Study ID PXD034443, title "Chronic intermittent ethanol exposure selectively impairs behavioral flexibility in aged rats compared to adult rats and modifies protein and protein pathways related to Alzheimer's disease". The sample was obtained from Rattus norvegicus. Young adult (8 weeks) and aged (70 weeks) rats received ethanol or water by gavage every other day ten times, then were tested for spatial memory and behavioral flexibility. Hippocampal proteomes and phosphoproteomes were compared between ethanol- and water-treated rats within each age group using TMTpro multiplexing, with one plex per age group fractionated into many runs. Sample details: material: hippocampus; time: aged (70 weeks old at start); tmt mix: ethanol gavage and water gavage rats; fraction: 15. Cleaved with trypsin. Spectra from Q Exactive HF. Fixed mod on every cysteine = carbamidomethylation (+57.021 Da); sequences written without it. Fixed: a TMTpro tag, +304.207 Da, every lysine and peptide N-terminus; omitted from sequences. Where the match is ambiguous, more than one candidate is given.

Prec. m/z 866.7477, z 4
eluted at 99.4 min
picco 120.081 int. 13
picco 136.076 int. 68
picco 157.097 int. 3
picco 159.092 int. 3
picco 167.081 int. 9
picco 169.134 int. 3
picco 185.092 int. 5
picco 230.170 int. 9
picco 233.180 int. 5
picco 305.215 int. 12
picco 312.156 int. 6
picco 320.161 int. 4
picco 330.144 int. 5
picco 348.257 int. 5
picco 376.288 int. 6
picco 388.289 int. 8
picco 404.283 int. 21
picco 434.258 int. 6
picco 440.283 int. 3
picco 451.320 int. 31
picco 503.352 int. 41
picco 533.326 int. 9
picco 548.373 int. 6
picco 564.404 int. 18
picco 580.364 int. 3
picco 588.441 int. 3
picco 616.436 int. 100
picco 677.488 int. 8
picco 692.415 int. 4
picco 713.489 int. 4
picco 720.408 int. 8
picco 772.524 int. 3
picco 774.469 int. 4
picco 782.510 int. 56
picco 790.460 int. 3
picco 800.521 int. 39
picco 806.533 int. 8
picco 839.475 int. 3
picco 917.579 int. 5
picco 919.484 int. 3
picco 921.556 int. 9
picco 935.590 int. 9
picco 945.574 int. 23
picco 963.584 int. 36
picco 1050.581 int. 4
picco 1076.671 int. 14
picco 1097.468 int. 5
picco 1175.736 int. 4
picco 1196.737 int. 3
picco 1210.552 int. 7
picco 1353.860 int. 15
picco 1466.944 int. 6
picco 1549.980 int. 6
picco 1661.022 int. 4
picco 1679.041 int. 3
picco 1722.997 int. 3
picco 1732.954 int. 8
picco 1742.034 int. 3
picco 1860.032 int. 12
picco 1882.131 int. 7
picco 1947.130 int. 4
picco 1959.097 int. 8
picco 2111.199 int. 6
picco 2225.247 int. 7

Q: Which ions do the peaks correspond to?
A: 451.320 y1, 564.404 y2, 677.488 y3, 806.533 y4, 921.556 y5, 1353.860 y6, 1466.944 y7, 1742.034 y9, 404.283 b1, 503.352 b2, 616.436 b3, 713.489 b4, 800.521 b5, 963.584 b6, 1076.671 b7, 1175.736 b8, 1549.980 y8-CH4SO, 1882.131 y11-CH4SO, 1050.581 y13-H2O²⁺, 2111.199 y14-CH4SO, 2225.247 y15-CH4SO, 782.510 b5-H2O, 945.574 b6-H2O, 376.288 a1, 588.441 a3, 772.524 a5, 935.590 a6, 157.097 int. PS-CO, 167.081 int. PS-H2O, 185.092 int. PS, 790.460 int. IKDE, 120.081 imm. F, 136.076 imm. Y, 305.215 tag ion

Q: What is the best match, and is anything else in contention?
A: VVLPSYLVNGGDGFQM(+15.99)IKDELLK (0.99)

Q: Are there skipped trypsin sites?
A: 1 missed: after K18.

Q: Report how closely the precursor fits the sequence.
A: Theoretical m/z 866.7477; mass error 0.0 ppm.